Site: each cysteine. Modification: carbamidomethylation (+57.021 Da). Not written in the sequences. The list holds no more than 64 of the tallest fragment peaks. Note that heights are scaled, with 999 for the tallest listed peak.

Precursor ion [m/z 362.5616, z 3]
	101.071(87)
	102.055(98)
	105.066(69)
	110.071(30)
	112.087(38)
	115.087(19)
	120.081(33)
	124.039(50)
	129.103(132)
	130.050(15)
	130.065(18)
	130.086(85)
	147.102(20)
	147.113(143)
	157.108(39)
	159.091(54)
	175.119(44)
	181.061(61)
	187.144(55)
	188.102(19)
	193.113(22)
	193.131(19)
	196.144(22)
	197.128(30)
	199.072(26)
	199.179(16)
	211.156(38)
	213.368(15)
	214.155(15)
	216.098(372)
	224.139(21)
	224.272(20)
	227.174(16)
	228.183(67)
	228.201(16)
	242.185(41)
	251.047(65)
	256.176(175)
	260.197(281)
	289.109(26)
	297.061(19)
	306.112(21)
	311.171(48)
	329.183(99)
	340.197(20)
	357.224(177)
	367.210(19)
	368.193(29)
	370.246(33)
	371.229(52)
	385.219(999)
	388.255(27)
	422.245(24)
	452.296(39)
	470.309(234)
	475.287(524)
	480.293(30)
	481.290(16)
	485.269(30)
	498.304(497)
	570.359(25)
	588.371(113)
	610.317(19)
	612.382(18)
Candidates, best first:
#1 RVELLSQLK	99%
Modifications: none | Error: +2.3 ppm | Explained intensity: 82% | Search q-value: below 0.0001 | Protein: EF-hand domain-containing protein (CHLRE_10g466650v5, A8I1S7) | Residues: 272-280 | Species: Chlamydomonas reinhardtii | Precursor neutral mass: 1084.663 Da
Fragment matches:
	101.071(87) "imm. Q"
	102.055(98) "imm. E"
	105.066(69) "unassigned"
	110.071(30) "unassigned"
	112.087(38) "imm. R-NH3"
	115.087(19) "unassigned"
	120.081(33) "b2-NH3++"
	124.039(50) "unassigned"
	129.103(132) "y1-H2O"
	130.050(15) "unassigned"
	130.065(18) "unassigned"
	130.086(85) "y1-NH3"
	147.102(20) "unassigned"
	147.113(143) "y1"
	157.108(39) "unassigned"
	159.091(54) "unassigned"
	175.119(44) "unassigned"
	181.061(61) "unassigned"
	187.144(55) "unassigned"
	188.102(19) "internal SQ-CO"
	193.113(22) "b3++"
	193.131(19) "unassigned"
	196.144(22) "unassigned"
	197.128(30) "unassigned"
	199.072(26) "unassigned"
	199.179(16) "internal LL-CO"
	211.156(38) "unassigned"
	213.368(15) "unassigned"
	214.155(15) "unassigned"
	216.098(372) "internal SQ"
	224.139(21) "unassigned"
	224.272(20) "unassigned"
	227.174(16) "internal LL"
	228.183(67) "a2"
	228.201(16) "unassigned"
	242.185(41) "y2-H2O"
	251.047(65) "unassigned"
	256.176(175) "b2"
	260.197(281) "y2"
	289.109(26) "unassigned"
	297.061(19) "unassigned"
	306.112(21) "unassigned"
	311.171(48) "internal LSQ-H2O"
	329.183(99) "internal LSQ"
	340.197(20) "unassigned"
	357.224(177) "a3"
	367.210(19) "b3-H2O"
	368.193(29) "b3-NH3"
	370.246(33) "y3-H2O"
	371.229(52) "y3-NH3"
	385.219(999) "b3"
	388.255(27) "y3"
	422.245(24) "unassigned"
	452.296(39) "unassigned"
	470.309(234) "a4"
	475.287(524) "y4"
	480.293(30) "b4-H2O"
	481.290(16) "unassigned"
	485.269(30) "unassigned"
	498.304(497) "b4"
	570.359(25) "y5-H2O"
	588.371(113) "y5"
	610.317(19) "unassigned"
	612.382(18) "unassigned"

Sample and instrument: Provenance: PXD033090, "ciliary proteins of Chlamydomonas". Sample from Chlamydomonas reinhardtii. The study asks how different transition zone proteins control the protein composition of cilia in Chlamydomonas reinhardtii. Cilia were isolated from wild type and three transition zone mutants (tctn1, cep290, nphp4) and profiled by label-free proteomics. Sample conditions: strain: 21gr (CC-1690, mt+); genotype: wild type; material: cilia. Cleavage enzyme: trypsin. Fragmentation: HCD; instrument: Q Exactive HF.